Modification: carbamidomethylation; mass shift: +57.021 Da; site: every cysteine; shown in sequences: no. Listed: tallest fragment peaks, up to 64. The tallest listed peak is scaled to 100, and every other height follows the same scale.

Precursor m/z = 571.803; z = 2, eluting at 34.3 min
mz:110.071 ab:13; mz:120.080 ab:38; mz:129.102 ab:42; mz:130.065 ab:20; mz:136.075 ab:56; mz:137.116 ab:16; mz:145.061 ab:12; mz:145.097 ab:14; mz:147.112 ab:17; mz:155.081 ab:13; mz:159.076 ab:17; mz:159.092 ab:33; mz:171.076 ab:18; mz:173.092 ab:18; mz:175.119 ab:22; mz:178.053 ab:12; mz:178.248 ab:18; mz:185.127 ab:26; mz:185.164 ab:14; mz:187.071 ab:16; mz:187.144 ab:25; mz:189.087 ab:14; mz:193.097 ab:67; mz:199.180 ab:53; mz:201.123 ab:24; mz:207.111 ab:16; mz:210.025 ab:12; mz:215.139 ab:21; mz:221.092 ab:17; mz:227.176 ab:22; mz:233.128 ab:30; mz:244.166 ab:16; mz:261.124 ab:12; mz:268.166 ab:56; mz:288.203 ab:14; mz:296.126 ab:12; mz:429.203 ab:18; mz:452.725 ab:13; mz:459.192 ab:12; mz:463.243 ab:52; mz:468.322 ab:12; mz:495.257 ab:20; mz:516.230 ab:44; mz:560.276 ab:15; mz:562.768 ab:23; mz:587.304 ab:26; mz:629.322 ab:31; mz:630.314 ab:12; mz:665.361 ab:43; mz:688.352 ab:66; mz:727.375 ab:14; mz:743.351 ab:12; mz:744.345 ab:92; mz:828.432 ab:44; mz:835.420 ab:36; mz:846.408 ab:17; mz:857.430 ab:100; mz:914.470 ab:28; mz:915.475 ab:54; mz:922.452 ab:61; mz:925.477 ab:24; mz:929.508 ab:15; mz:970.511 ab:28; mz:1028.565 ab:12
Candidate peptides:
1. ATILDLSCNK(+8): 0.99
Chemical formula: C41[13C]6H83N11[15N]2O17S; Bond coverage: 6 of 9; Organism: Homo sapiens; Neutral mass: 1141.591 Da
Interpreted peaks: 429.203 y3; 516.230 y4; 629.322 y5; 744.345 y6; 857.430 y7; 970.511 y8; 173.092 b2; 137.116 y1-H2O; 155.081 b2-H2O; 268.166 b3-H2O; 145.097 a2

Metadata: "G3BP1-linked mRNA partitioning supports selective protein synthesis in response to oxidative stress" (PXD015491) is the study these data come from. The sample originates from Homo sapiens. Experimental condition: strain: PC-3; material: cells; extract: streptavidin pull-down of APEX-biotinylated proteins; silac mix: light empty-vector APEX control and heavy APEX-G3BP1. The protein sample was treated with trypsin for digestion. Instrument = Orbitrap Fusion Lumos; fragmentation = HCD.